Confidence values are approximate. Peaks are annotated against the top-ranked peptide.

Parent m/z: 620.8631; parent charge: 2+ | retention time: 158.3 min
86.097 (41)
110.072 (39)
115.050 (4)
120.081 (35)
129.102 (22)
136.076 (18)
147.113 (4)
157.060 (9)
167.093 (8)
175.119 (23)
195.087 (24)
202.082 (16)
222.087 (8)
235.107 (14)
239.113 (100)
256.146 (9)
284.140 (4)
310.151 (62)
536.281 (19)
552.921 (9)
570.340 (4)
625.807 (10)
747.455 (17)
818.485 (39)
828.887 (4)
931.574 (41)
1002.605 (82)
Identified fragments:
86.10  Imm-L/I
110.07  Imm-H
120.08  Imm-F
175.12  y1
239.11  b2
310.15  b3
570.34  y10 2+
747.46  y6
818.49  y7
931.57  y8
1002.61  y9
Assignment: THALAALLFQR, probability 0.99
Modifications: none
Molecular formula: C57H93N17O14
Backbone bonds with an ion: 6 of 10
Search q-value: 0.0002
Source protein: Universal stress protein family (PP_2648, Q88JK1)
Position in protein: 89-99

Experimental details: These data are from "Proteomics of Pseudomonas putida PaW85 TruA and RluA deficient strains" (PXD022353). Organism(s): Pseudomonas putida KT2440. Recorded for this sample: strain: PaW85 (KT2440 isogenic); material: whole cells; genotype: wild type; medium: M9 glucose + casamino acids; time: mid-log phase. The digesting enzyme was trypsin. The mass spectrometer was LTQ Orbitrap XL.